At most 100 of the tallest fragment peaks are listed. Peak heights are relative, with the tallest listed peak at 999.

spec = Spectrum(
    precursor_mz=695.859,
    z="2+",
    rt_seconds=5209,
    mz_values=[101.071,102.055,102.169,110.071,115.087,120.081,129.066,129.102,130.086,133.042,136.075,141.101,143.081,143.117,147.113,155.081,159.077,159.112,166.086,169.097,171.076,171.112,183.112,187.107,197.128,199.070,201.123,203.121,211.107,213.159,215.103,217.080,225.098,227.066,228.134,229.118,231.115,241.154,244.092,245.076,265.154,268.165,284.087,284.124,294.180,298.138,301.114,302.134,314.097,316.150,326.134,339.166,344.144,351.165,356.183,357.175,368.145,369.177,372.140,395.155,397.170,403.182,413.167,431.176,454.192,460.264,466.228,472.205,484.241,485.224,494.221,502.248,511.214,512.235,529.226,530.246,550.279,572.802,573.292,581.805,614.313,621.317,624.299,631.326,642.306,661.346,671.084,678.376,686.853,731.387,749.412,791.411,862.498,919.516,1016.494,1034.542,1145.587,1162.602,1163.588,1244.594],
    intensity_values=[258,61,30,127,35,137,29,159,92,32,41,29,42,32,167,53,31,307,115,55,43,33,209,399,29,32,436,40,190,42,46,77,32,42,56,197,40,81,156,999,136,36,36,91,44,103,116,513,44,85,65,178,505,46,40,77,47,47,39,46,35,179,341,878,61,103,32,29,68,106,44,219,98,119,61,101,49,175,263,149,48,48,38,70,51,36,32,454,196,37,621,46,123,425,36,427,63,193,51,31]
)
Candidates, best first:
* EVQDGIAPRMFK	99%
Calculated monoisotopic mass: 1389.7075 Da
Cleavages seen: 8 of 11
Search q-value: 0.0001
Organism: Homo sapiens
Order not shown by the fragments: E1-V2, P8-M10
Fragment ions:
  749.412 y6
  678.376 y5
  201.123 a2
  1034.542 y9
  919.516 y8
  573.292 y10-NH3 2+
  101.071 Q immonium
  229.118 b2
  686.853 precursor-H2O 2+
  1162.602 y10
  211.107 b2-H2O
  339.166 b3-H2O
  572.802 y10-H2O 2+
  147.113 y1
  129.102 y1-H2O
  581.805 y10 2+
  120.081 F immonium
  862.498 y7
  301.114 int. QDG
  460.264 y8 2+
  511.214 b5-H2O
  130.086 y1-NH3
  357.175 b3
  1145.587 y10-NH3
  454.192 b4-H2O
  529.226 b5
  102.055 a1
  642.306 b6
  614.313 a6
  294.180 y2
  624.299 b6-H2O
  661.346 y5-NH3
  1244.594 b11
  472.205 b4

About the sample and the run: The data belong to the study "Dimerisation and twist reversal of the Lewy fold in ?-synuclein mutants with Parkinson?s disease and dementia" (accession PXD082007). The material is from Homo sapiens. Conditions of this sample: material: brain; extract: sarkosyl-insoluble fraction; method: label-free LC-MS/MS, Q Exactive Plus. The proteins had been digested by trypsin. Fragmented using HCD.